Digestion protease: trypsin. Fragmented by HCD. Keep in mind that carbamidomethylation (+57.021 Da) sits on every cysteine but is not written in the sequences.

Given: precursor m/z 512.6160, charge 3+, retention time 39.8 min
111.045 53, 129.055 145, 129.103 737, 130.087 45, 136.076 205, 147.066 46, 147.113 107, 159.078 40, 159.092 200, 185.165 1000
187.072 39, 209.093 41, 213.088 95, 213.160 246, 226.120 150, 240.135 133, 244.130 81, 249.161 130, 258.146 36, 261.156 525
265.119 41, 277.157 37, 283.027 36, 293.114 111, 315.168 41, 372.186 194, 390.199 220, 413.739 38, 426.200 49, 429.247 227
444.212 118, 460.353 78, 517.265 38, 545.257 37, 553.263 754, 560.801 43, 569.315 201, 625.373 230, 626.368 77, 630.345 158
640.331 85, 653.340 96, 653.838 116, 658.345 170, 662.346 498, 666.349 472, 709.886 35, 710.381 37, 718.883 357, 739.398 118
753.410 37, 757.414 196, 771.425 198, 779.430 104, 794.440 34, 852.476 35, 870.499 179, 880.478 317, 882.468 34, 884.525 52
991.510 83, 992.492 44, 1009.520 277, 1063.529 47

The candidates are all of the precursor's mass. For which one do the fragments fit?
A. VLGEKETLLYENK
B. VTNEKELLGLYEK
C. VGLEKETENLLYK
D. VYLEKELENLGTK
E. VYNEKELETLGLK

It is A, VLGEKETLLYENK.

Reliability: near certain, 99%
Peak annotations:
a2: 185.165
y4: 553.263
y1-H2O: 129.103
y2: 261.156
y11++: 662.346
y5: 666.349
y12++: 718.883
y7: 880.478
y8: 1009.520
b2: 213.160
y3: 390.199
Imm-Y: 136.076
y9++: 569.315
b7: 757.414
y3-H2O: 372.186
b8: 870.499
internal-EK-H2O: 240.135
internal-LY-CO: 249.161
b7-H2O: 739.398
internal-GEKE: 444.212
y11-NH3++: 653.838
internal-YE: 293.114
y1: 147.113
y6: 779.430
y11-H2O++: 653.340
y8-H2O: 991.510
y2-NH3: 244.130
y1-NH3: 130.087
y8-NH3: 992.492
y9-NH3++: 560.801
internal-GEK: 315.168
internal-YE-CO: 265.119
internal-GE-CO: 159.078
internal-GE: 187.072
y12-NH3++: 710.381
internal-LY: 277.157
internal-EK: 258.146
y12-H2O++: 709.886
b8-H2O: 852.476